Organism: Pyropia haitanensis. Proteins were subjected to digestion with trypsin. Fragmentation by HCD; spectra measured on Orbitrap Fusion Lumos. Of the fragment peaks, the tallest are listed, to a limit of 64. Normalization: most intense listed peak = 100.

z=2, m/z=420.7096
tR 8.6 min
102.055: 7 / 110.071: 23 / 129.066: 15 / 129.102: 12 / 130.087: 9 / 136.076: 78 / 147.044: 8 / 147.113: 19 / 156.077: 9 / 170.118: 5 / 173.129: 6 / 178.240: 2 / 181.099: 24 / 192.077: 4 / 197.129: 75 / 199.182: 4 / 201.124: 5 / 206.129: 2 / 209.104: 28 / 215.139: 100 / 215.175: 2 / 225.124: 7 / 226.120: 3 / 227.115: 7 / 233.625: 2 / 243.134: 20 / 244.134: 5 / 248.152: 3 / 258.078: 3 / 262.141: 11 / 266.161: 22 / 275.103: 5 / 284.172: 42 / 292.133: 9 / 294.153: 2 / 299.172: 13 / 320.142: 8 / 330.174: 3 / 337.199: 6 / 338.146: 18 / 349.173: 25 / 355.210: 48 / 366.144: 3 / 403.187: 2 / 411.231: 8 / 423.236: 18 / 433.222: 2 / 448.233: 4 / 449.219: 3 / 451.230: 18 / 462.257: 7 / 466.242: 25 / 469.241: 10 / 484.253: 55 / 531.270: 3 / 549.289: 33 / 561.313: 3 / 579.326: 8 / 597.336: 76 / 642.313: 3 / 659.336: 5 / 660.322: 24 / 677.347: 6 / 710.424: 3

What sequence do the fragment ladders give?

The 2+ precursor ion, m/z 420.7096, has neutral mass 839.405 Da.

y-ion ladder, read starting at the C-terminus, from H2O plus a proton (19.018):
y1 147.113: +128.095 = K
y2 262.141: +115.028 = D
y3 349.173: +87.032 = S
y4 462.257: +113.084 = L/I
y5 549.289: +87.032 = S
y6 677.347: +128.058 = Q
Subtracting the last y ion from MH+: 163.06 = Y

The match is YQSLSDK (calculated mass 839.402 Da). The steps do not tell L from I, so the letters chosen there are not shown by the ladders.

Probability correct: 0.99
Peak assignments: 147.113 is y1, 262.141 is y2, 349.173 is y3, 462.257 is y4, 549.289 is y5, 677.347 is y6, 292.133 is b2, 129.102 is y1-H2O, 130.087 is y1-NH3, 659.336 is y6-H2O, 660.322 is y6-NH3, 330.174 is y6-H2O++, 275.103 is b2-NH3, 403.187 is int(SLSD), 136.076 is immonium Y